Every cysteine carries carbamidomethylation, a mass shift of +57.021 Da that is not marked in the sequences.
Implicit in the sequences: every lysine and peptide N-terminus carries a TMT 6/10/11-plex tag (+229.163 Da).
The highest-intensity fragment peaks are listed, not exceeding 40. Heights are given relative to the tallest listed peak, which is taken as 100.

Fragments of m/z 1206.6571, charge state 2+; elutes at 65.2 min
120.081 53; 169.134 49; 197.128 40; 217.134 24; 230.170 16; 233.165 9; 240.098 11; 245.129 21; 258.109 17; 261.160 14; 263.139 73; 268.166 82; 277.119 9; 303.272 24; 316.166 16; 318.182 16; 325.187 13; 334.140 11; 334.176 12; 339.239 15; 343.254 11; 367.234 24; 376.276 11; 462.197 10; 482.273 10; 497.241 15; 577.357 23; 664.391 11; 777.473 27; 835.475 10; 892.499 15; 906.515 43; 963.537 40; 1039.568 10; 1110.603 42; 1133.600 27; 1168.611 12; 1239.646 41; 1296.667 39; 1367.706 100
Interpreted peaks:
Imm-F	120.081
b9	1296.667
whole tag	230.170
y3-H2O	316.166
b6	892.499
b8	1168.611
y3	334.176
b7	1039.568
b5	835.475
Shortlist: {"YISLEGFEQPVAVFLGVPFA": "high, 85%"}
PTMs: only the fixed ones | Molecular formula: C115[13C]4H175N22[15N]O30 | Calculated mass: 2411.2980 Da | Precursor error: +0.7 ppm | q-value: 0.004 | Observed mass: 2411.300 Da | Specificity: one end was not made by the enzyme | Stretches of unproven order: Y1-E5, P10-V17, P18-A20

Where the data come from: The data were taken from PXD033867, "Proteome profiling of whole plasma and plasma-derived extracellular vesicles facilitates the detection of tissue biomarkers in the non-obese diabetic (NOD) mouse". Organism: Mus musculus. Protease for the digest: trypsin. Note that the data were acquired on Q Exactive HF with HCD fragmentation.